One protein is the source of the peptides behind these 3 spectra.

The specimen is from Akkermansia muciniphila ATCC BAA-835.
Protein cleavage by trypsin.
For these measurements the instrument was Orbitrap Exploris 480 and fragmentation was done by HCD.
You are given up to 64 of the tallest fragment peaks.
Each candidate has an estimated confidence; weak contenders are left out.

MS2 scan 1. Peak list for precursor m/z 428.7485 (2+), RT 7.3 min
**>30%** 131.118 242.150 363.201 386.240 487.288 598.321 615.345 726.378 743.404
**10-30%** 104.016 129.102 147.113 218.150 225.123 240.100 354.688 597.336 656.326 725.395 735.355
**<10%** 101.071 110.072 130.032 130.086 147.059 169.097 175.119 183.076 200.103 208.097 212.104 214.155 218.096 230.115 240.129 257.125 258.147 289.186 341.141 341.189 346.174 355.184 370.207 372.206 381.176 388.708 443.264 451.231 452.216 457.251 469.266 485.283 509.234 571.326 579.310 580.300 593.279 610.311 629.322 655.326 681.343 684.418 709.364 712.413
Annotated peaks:
147.113	y1
218.150	y2
289.186	y3
386.240	y4
487.288	y5
615.345	y6
743.404	y7
372.206	y7^2+
242.150	b2
370.207	b3
129.102	y1-18
130.086	y1-17
597.336	y6-18
598.321	y6-17
725.395	y7-18
726.378	y7-17
363.201	y7-18^2+
225.123	b2-17
214.155	a2
169.097	internal PA
212.104	internal QT-18
230.115	internal QT
257.125	internal QQ
101.071	imm(Q)
Peptide call: IQQTPAAK
ID confidence: confident
Runners-up: none

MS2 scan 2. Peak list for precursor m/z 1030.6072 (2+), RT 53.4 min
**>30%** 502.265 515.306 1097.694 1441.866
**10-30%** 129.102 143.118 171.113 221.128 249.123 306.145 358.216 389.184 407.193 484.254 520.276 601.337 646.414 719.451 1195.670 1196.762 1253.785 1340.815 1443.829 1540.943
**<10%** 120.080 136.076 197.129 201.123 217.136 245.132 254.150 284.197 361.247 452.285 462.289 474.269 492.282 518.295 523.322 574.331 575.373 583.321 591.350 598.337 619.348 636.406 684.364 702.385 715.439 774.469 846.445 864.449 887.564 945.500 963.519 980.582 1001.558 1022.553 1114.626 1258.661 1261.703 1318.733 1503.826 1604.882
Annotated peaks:
361.247	y3
462.289	y4
575.373	y5
646.414	y6
774.469	y7
887.564	y8
1097.694	y10
1196.762	y11
1253.785	y12
1340.815	y13
1441.866	y14
1540.943	y15
249.123	b2
306.145	b3
407.193	b4
520.276	b5
619.348	b6
864.449	b9
963.519	b10
129.102	y1-18
389.184	b4-18
502.265	b5-18
601.337	b6-18
702.385	b7-18
846.445	b9-18
945.500	b10-18
221.128	a2
492.282	a5
591.350	a6
197.129	internal VP
201.123	internal VT
254.150	internal GVP
452.285	internal PILQ
523.322	internal PILQA
636.406	internal PILQAL
120.080	imm(F)
Peptide call: TFGTLVTSGVPILQALTITK
ID confidence: confident
Runners-up: none

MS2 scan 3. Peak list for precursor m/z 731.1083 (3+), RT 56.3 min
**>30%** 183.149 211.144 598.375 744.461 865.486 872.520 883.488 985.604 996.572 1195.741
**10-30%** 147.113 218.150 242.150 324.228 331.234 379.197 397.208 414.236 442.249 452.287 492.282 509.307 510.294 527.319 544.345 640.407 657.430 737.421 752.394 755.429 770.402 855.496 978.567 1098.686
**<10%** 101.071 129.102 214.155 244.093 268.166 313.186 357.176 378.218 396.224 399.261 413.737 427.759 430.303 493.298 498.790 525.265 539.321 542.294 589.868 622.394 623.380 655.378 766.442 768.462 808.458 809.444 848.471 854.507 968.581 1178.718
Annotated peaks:
147.113	y1
218.150	y2
331.234	y3
430.303	y4
544.345	y5
657.430	y6
744.461	y7
872.520	y8
985.604	y9
1098.686	y10
1195.741	y11
598.375	y11^2+
242.150	b2
313.186	b3
414.236	b4
527.319	b5
640.407	b6
755.429	b7
883.488	b9
996.572	b10
129.102	y1-18
854.507	y8-18
855.496	y8-17
427.759	y8-18^2+
968.581	y9-17
1178.718	y11-17
396.224	b4-18
397.208	b4-17
509.307	b5-18
510.294	b5-17
622.394	b6-18
623.380	b6-17
737.421	b7-18
808.458	b8-18
809.444	b8-17
978.567	b10-18
101.071	a1
214.155	a2
183.149	internal LP-28
211.144	internal LP
244.093	internal DAG
268.166	internal GLP
324.228	internal LPL
357.176	internal IDAG
399.261	internal LATL
452.287	internal PLLQ
539.321	internal PLLQS
Peptide call: QLATLIDAGLPLLQSLNVLAK
ID confidence: confident
Runners-up: none

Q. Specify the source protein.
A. Type II secretion system protein (Amuc_1584, B2ULL7).

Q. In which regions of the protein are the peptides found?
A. IQQTPAAK (50-57), QLATLIDAGLPLLQSLNVLAK (85-105), TFGTLVTSGVPILQALTITK (294-313).

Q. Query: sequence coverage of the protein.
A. Covered: 49 of 422 residues = 12%.